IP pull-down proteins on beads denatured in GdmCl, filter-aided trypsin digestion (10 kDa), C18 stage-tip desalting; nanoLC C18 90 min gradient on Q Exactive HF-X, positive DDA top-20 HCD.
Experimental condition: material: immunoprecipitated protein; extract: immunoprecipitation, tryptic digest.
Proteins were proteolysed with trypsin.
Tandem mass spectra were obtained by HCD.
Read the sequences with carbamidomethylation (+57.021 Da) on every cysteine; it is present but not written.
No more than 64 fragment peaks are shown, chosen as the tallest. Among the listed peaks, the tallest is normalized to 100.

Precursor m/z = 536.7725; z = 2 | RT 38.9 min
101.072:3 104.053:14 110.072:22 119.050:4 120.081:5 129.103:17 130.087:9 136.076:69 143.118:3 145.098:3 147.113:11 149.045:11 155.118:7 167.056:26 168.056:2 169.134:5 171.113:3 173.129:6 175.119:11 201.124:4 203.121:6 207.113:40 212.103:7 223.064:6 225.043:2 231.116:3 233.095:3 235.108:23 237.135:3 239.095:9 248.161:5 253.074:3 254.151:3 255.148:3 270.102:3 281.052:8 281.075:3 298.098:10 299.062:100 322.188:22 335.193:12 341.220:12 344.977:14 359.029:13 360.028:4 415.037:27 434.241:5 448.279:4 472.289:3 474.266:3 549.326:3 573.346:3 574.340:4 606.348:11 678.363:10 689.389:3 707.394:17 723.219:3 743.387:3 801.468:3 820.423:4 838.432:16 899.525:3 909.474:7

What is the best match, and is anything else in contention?
YAMTGTLSTK
Certainty: 99%

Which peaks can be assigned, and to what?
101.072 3 unassigned
104.053 14 immonium M
110.072 22 unassigned
119.050 4 unassigned
120.081 5 unassigned
129.103 17 y1-H2O
130.087 9 y1-NH3
136.076 69 immonium Y
143.118 3 unassigned
145.098 3 unassigned
147.113 11 y1
149.045 11 unassigned
155.118 7 unassigned
167.056 26 unassigned
168.056 2 unassigned
169.134 5 unassigned
171.113 3 unassigned
173.129 6 unassigned
175.119 11 unassigned
201.124 4 unassigned
203.121 6 unassigned
207.113 40 a2
212.103 7 unassigned
223.064 6 unassigned
225.043 2 unassigned
231.116 3 unassigned
233.095 3 unassigned
235.108 23 b2
237.135 3 unassigned
239.095 9 unassigned
248.161 5 y2
253.074 3 unassigned
254.151 3 unassigned
255.148 3 unassigned
270.102 3 unassigned
281.052 8 unassigned
281.075 3 unassigned
298.098 10 unassigned
299.062 100 unassigned
322.188 22 unassigned
335.193 12 y3
341.220 12 unassigned
344.977 14 unassigned
359.029 13 unassigned
360.028 4 unassigned
415.037 27 unassigned
434.241 5 unassigned
448.279 4 y4
472.289 3 unassigned
474.266 3 unassigned
549.326 3 y5
573.346 3 unassigned
574.340 4 unassigned
606.348 11 y6
678.363 10 unassigned
689.389 3 y7-H2O
707.394 17 y7
723.219 3 unassigned
743.387 3 unassigned
801.468 3 unassigned
820.423 4 y8-H2O
838.432 16 y8
899.525 3 unassigned
909.474 7 y9